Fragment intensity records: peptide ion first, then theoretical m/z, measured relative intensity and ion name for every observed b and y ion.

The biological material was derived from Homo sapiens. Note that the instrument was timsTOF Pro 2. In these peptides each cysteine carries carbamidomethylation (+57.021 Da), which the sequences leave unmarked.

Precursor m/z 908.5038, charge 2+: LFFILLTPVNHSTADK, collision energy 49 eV
<peaks>
(521.257; 100.0) = y5
(968.480; 100.0) = y9
(408.228; 76.1) = b3
(848.528; 74.9) = b7
(1069.527; 63.2) = y10
(1182.611; 62.6) = y11
(634.396; 52.9) = b5
(261.160; 50.3) = b2
(434.225; 48.4) = y4
(772.358; 46.5) = y7
(1295.695; 45.2) = y12
(521.312; 44.5) = b4
(871.427; 43.9) = y8
(658.315; 39.4) = y6
(747.480; 36.8) = b6
(1669.895; 31.0) = b15
(1295.751; 18.1) = b11
</peaks>

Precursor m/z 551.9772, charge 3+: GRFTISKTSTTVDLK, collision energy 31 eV
<peaks>
(790.457; 100.0) = b7
(697.867; 98.6) = b13++
(540.296; 77.8) = b10++
(676.388; 76.4) = y6
(575.330; 75.7) = b5
(446.256; 71.5) = b8++
(864.467; 66.7) = y8
(662.362; 66.0) = b6
(214.130; 54.9) = b2
(375.224; 53.5) = y3
(462.246; 53.5) = b4
(1079.594; 53.5) = y10
(260.197; 52.1) = y2
(474.292; 51.4) = y4
(1180.632; 51.4) = b11
(640.354; 49.3) = b12++
(763.420; 48.6) = y7
(891.505; 45.1) = b8
(575.340; 41.0) = y5
(754.409; 34.0) = b14++
(978.537; 31.9) = b9
(992.562; 18.1) = y9
</peaks>

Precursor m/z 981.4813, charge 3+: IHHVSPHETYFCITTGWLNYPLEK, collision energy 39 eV
<peaks>
(811.383; 100.0) = b13++
(674.825; 60.2) = b11++
(940.941; 57.5) = b16++
(763.398; 53.8) = y6
(1278.117; 53.2) = y21++
(519.759; 49.5) = b9++
(610.819; 46.2) = y10++
(876.483; 46.2) = y7
(912.430; 45.2) = b15++
(861.906; 42.5) = b14++
(1229.076; 40.3) = b20++
(1220.631; 38.7) = y10
(1321.679; 38.7) = y11
(469.236; 37.6) = b8++
(1119.583; 32.8) = y9
(1090.523; 31.2) = b18++
(486.292; 29.0) = y4
(1348.643; 23.1) = b11
</peaks>

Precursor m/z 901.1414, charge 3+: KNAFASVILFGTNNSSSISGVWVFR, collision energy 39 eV
<peaks>
(607.335; 100.0) = y4
(970.000; 76.0) = b19++
(421.256; 75.1) = y3
(546.316; 70.6) = b10++
(739.394; 62.5) = b14++
(625.351; 54.3) = b12++
(569.306; 51.6) = y10++
(1190.618; 51.1) = b23++
(963.541; 49.8) = y8
(1121.087; 49.8) = y21++
(831.472; 49.3) = b8
(763.425; 47.1) = y6
(726.865; 46.6) = y13++
(574.827; 43.9) = b11++
(472.782; 41.6) = b9++
(826.426; 37.1) = b16++
(416.240; 36.2) = b8++
(777.389; 35.7) = y14++
(718.388; 35.3) = b7
(1249.694; 34.4) = b12
(926.484; 33.5) = b18++
(879.434; 32.6) = y16++
(1224.637; 32.1) = y11
(805.900; 31.7) = y15++
(782.910; 31.2) = b15++
(944.556; 30.8) = b9
(869.942; 29.4) = b17++
(682.372; 29.0) = b13++
(1048.045; 29.0) = b21++
(706.404; 28.1) = y5
(935.976; 26.2) = y17++
(1363.737; 24.9) = b13
(1610.792; 23.1) = y15
(1137.605; 22.6) = y10
(1564.812; 22.2) = b15
(1050.573; 20.8) = y9
(461.251; 19.0) = b4
(850.457; 17.7) = y7
(532.288; 13.1) = b5
(1091.625; 13.1) = b10
(1148.646; 12.2) = b11
</peaks>

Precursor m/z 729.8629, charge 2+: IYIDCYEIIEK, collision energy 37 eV
<peaks>
(389.239; 100.0) = y3
(1070.486; 82.8) = b8
(505.266; 69.5) = b4
(1069.487; 68.9) = y8
(665.296; 51.0) = b5
(1183.570; 49.7) = b9
(631.366; 49.0) = y5
(954.460; 49.0) = y7
(390.239; 48.3) = b3
(277.155; 46.4) = b2
(1345.634; 44.4) = y10
(1182.571; 36.4) = y9
(794.429; 31.8) = y6
(957.402; 23.2) = b7
(828.360; 7.3) = b6
(502.324; 6.0) = y4
</peaks>

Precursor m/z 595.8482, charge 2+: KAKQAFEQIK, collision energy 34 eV
<peaks>
(991.557; 100.0) = y8
(674.398; 75.9) = b6
(517.298; 74.1) = y4
(803.441; 74.1) = b7
(1044.584; 70.4) = b9
(931.500; 61.1) = b8
(664.366; 51.9) = y5
(863.462; 51.9) = y7
(735.404; 50.9) = y6
(1062.594; 36.1) = y9
(456.293; 34.3) = b4
</peaks>

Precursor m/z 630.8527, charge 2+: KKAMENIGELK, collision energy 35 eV
<peaks>
(588.317; 100.0) = b5
(802.430; 91.7) = y7
(446.261; 89.4) = y4
(1004.508; 83.5) = y9
(872.466; 80.0) = b8
(702.360; 76.5) = b6
(1132.603; 76.5) = y10
(815.444; 65.9) = b7
(933.471; 63.5) = y8
(1114.593; 61.2) = b10
(1001.508; 41.2) = b9
(389.239; 38.8) = y3
</peaks>

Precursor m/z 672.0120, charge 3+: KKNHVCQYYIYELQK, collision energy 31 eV
<peaks>
(667.837; 100.0) = b10++
(1407.661; 98.9) = y10
(611.295; 92.5) = b9++
(753.869; 91.5) = y11++
(384.203; 90.4) = b6++
(956.509; 79.8) = y7
(680.361; 62.7) = y5
(793.445; 61.7) = y6
(895.457; 60.6) = b7
(704.334; 58.5) = y10++
(478.758; 51.1) = y7++
(508.299; 46.8) = b4
(607.367; 42.6) = b5
(1247.631; 25.5) = y9
</peaks>

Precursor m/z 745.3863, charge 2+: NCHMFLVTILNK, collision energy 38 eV
<peaks>
(374.240; 100.0) = y3
(690.249; 86.3) = b5
(1078.633; 78.1) = y9
(1215.692; 72.6) = y10
(947.592; 68.5) = y8
(588.372; 50.7) = y5
(803.333; 38.4) = b6
(412.140; 26.0) = b3
(487.324; 15.1) = y4
(1003.449; 12.3) = b8
(1116.533; 12.3) = b9
</peaks>